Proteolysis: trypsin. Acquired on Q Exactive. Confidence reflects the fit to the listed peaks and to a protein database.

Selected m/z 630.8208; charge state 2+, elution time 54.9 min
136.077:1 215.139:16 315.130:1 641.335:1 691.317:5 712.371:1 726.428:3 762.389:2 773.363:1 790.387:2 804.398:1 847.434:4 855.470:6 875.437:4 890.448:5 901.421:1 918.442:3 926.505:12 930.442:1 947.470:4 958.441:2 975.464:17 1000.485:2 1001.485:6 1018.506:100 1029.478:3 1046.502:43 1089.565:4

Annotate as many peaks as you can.
215.139 is y2, 726.428 is y8, 855.470 is y9, 926.505 is y10, 1089.565 is y11, 691.317 is b6, 790.387 is b7, 918.442 is b9, 975.464 is b10, 1046.502 is b11, 773.363 is b7-17, 901.421 is b9-17, 958.441 is b10-17, 1029.478 is b11-17, 762.389 is a7, 890.448 is a9, 947.470 is a10, 1018.506 is a11, 136.077 is immonium Y

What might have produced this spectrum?
GNYAERVGAGAPV
Posterior probability: 99%
Alternative assignments: none

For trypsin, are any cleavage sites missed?
1 found, after R6.

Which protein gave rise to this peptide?
Histone H2A.J (H2aj, Q8R1M2), residues 38 to 50 (shared; other genes: 3).

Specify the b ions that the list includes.
b6, b7, b9, b10 and b11.